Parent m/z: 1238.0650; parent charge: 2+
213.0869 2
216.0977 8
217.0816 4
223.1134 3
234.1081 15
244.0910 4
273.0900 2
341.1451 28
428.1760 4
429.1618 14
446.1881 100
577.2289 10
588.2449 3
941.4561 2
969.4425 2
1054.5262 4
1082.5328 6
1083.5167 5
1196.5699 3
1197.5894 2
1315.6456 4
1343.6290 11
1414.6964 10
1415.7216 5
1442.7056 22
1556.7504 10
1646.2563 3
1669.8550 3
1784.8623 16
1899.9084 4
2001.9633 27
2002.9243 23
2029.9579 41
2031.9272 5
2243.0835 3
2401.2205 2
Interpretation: TTRENYGFINFVNLDNMPDQS
Estimated probability: 99%
Modified residues: none
Calculated monoisotopic mass: 2474.1172 Da
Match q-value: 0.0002
Order not fixed by the main ion series: T1-F8, L14-D15, P18-D19, Q20-S21
Interpreted peaks:
y_2	234.11
y_4	446.19
y_5	577.23
b_8	969.44
b_9	1082.53
b_10	1196.57
b_11	1343.63
b_12	1442.71
b_13	1556.75
b_15	1784.86
b_17	2029.96
y_2-H2O	216.10
y_2-NH3	217.08
y_4-H2O	428.18
y_4-NH3	429.16
a_9	1054.53
a_11	1315.65
int. PD	213.09
int. EN	244.09
int. PDQ	341.15

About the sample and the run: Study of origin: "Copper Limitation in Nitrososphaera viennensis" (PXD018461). This one is from Nitrososphaera viennensis EN76. Sample details: strain: EN76; material: cells; treatment: copper limitation (TETA chelator); time: 13 days; extract: TRIzol protein extract. Protein digestion was performed with trypsin. Spectrometer: Q Exactive Plus. Fragments with a clear isotope pattern were recalculated as singly charged ions.